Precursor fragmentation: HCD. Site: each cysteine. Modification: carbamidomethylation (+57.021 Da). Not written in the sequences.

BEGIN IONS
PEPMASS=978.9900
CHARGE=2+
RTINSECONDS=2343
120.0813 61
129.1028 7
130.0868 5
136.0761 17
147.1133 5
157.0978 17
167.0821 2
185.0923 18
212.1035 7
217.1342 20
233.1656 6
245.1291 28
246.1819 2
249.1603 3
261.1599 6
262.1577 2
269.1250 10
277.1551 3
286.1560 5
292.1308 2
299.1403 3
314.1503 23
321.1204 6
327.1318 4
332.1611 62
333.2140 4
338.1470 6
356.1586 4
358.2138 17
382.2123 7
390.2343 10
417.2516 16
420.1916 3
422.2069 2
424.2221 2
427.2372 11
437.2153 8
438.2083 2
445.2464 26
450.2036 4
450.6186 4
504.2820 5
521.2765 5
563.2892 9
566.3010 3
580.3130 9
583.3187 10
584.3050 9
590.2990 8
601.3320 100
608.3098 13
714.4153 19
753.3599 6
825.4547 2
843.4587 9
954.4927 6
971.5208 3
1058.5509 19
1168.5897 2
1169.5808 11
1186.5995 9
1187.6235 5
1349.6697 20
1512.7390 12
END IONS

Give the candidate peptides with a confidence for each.
* SPFLYYQSQELPNGSVK (99%)

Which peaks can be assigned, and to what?
y1+ +K 147.1133, y2+ +V 246.1819, y3+ +S 333.2140, y4+ +G 390.2343, y5+ +N 504.2820, y6+ +P 601.3320, y7+ +L 714.4153, y8+ +E 843.4587, y9+ +Q 971.5208, y10+ +S 1058.5509, y11+ +Q 1186.5995, y12+ +Y 1349.6697, y13+ +Y 1512.7390, b2+ +SP 185.0923, b3+ +F 332.1611, b4+ +L 445.2464, b5+ +Y 608.3098, y1-H2O+ 129.1028, y1-NH3+ 130.0868, y6-H2O+ 583.3187, y6-NH3+ 584.3050, y8-H2O+ 825.4547, y9-NH3+ 954.4927, y11-H2O+ 1168.5897, y11-NH3+ 1169.5808, b2-H2O+ 167.0821, b3-H2O+ 314.1503, b4-H2O+ 427.2372, b5-H2O+ 590.2990, b6-H2O+ 753.3599, a2+ 157.0978, a4+ 417.2516, a5+ 580.3130, int. PN 212.1035, int. PF-CO 217.1342, int. FL-CO 233.1656, int. PF 245.1291, int. LY-CO 249.1603, int. FL 261.1599, int. PNG 269.1250, int. LY 277.1551, int. YQ 292.1308, int. PNGS 356.1586, int. PFL 358.2138, int. LPNG 382.2123, int. FLY 424.2221, int. PFLY 521.2765, imm(F) 120.0813, imm(Y) 136.0761

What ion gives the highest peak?
m/z 601.3320 = y6+; the last 6 residues (PNGSVK), charge 1+.

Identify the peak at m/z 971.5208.
m/z 971.5208, ion y9+, the last 9 residues (QELPNGSVK), charge 1+.

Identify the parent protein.
Na(+)/H(+) exchange regulatory cofactor NHE-RF3 (PDZK1, Q5T2W1), residues 334 to 350; the same sequence is also encoded elsewhere (other genes: 1).

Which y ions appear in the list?
y1, y2, y3, y4, y5, y6, y7, y8, y9, y10, y11, y12 and y13.